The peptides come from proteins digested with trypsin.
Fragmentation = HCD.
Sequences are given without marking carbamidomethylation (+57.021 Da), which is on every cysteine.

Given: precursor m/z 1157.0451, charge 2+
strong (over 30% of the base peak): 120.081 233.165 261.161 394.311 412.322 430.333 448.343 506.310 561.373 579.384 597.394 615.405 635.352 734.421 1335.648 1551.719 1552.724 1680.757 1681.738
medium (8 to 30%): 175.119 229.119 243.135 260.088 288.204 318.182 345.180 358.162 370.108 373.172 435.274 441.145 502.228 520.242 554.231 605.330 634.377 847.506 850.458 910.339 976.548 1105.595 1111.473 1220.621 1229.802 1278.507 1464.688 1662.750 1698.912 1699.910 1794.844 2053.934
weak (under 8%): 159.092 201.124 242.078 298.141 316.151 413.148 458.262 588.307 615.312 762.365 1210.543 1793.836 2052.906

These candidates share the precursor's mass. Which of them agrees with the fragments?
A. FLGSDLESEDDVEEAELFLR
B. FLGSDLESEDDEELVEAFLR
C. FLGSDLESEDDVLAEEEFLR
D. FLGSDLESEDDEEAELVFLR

Answer: B

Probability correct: 99%
Peak identities: 120.081 is imm. F | 175.119 is y1 | 201.124 is int. DL-CO | 229.119 is int. DL | 233.165 is a2 | 242.078 is int. GSD-H2O | 243.135 is int. LE | 260.088 is int. GSD | 261.161 is b2 | 288.204 is y2 | 298.141 is int. SDL-H2O | 316.151 is int. SDL | 318.182 is b3 | 358.162 is int. DLE | 373.172 is int. LGSD | 435.274 is y3 | 502.228 is b5-H2O | 506.310 is y4 | 520.242 is b5 | 615.312 is b6-H2O | 635.352 is y5 | 734.421 is y6 | 762.365 is b7 | 847.506 is y7 | 976.548 is y8 | 1105.595 is y9 | 1220.621 is y10 | 1335.648 is y11 | 1464.688 is y12 | 1551.719 is y13 | 1552.724 is y13 M+1 | 1662.750 is y14-H2O | 1680.757 is y14 | 1793.836 is y15 | 1794.844 is y15 M+1